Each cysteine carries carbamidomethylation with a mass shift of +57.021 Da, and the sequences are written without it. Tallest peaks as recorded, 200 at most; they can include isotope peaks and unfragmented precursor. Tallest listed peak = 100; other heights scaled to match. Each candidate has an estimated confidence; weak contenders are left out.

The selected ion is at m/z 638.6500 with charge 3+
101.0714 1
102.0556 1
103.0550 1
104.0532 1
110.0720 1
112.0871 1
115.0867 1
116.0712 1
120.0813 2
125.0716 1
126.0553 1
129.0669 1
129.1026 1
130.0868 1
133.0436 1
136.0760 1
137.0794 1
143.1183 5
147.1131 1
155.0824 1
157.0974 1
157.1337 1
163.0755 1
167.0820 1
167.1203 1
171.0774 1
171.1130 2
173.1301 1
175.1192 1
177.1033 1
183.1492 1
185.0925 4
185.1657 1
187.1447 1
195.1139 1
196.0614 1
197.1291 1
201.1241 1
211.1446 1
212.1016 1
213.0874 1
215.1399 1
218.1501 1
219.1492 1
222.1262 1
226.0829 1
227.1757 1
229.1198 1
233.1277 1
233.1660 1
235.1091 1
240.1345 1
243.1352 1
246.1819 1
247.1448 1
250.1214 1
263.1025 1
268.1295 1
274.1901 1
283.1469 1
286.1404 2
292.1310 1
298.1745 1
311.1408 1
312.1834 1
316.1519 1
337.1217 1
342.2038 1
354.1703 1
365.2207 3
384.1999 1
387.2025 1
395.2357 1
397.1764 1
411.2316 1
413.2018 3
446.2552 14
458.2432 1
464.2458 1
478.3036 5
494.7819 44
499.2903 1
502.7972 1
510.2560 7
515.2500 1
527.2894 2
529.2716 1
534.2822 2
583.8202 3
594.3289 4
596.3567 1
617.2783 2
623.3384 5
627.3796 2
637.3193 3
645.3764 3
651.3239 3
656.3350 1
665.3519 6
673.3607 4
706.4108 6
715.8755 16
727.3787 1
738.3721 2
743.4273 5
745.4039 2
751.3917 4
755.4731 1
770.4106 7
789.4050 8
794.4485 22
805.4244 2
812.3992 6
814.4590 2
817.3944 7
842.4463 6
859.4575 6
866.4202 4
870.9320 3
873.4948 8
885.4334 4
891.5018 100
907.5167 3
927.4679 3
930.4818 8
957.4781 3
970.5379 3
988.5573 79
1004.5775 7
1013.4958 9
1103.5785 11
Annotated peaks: 175.1192 [y1]; 458.2432 [y4]; 529.2716 [y5]; 812.3992 [y8]; 534.2822 [y10++]; 583.8202 [y11++]; 665.3519 [y12++]; 715.8755 [y13++]; 789.4050 [y14++]; 870.9320 [y15++]; 337.1217 [b2]; 656.3350 [y12-H2O++]; 102.0556 [imm(E)]; 104.0532 [imm(M)]; 112.0871 [imm(R-NH3)]; 120.0813 [imm(F)]; 136.0760 [imm(Y)]; 137.0794 [imm(Y) 13C]
Call: [+42.0106]-MYFTYVVRPGEAPEGR (high, 90%)
PTMs: acetylation on the N-terminus; Molecular formula: C87H128N22O25S; Theoretical neutral mass: 1912.9142 Da; Error: +7.3 ppm; Backbone bonds with an ion: 10 of 15; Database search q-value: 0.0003; Protein match: GAPM1a (BN1205_046950, B9PUL4); Protein's organism: Toxoplasma gondii; Precursor neutral mass: 1912.928 Da; Residues the ladder does not order: V7-R8, P9-E11, P13-G15

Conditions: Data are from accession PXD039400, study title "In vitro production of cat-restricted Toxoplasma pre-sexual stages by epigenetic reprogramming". The study's record names Homo sapiens and Toxoplasma gondii RH. Sample conditions: strain: RH AP2XII-1 mAID / AP2XI-2 mAID; material: infected human foreskin fibroblast cells; genotype: AP2XII-1 and AP2XI-2 conditional double knockdown (auxin-inducible degron); treatment: indole-3-acetic acid (AP2 depletion); time: 48 h; medium: DMEM with 10% fetal bovine serum. Digested with trypsin. The experiment used Q Exactive HF as its mass spectrometer.